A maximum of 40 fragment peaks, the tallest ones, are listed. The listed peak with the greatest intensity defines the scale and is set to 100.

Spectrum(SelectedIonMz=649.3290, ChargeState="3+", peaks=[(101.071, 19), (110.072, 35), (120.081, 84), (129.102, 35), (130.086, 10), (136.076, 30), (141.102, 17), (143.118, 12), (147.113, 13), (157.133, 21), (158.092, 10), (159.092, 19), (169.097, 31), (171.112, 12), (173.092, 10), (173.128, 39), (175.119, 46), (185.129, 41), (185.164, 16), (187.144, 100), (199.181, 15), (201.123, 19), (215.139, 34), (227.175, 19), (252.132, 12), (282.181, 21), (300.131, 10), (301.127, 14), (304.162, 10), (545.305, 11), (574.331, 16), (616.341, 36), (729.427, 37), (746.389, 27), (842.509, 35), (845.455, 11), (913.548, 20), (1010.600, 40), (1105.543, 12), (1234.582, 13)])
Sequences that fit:
- TIVGGGGAVEMEVSAYLHR - 0.90
Modified residues: none
Elemental formula: C84H136N24O27S
Precursor error: -3.9 ppm
Explained intensity: 31%
Bond coverage: 6 of 18
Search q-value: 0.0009
From protein: T-complex protein 1 subunit eta (NCU09700, Q7S2S6)
Species: Neurospora crassa
Precursor neutral mass: 1944.965 Da
Order not shown by the fragments: T1-I2, V3-V9, M11-E12, S14-H18
Peak identities:
110.072: imm. H
136.076: imm. Y
158.092: y1-NH3
175.119: y1
187.144: a2
215.139: b2
746.389: y6
845.455: y7
1105.543: y9
1234.582: y10

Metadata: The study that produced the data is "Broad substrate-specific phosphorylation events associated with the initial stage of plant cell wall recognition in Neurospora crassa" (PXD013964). Sample source (organism): Neurospora crassa. Sample conditions: strain: FGSC 2489; genotype: wild type; medium: Vogel's salts, pre-grown on 2% sucrose; treatment: glucomannodextrins; dose: 2 mM; time: 2 minute. Peptides were generated by digestion with trypsin. Acquisition was done on Q Exactive.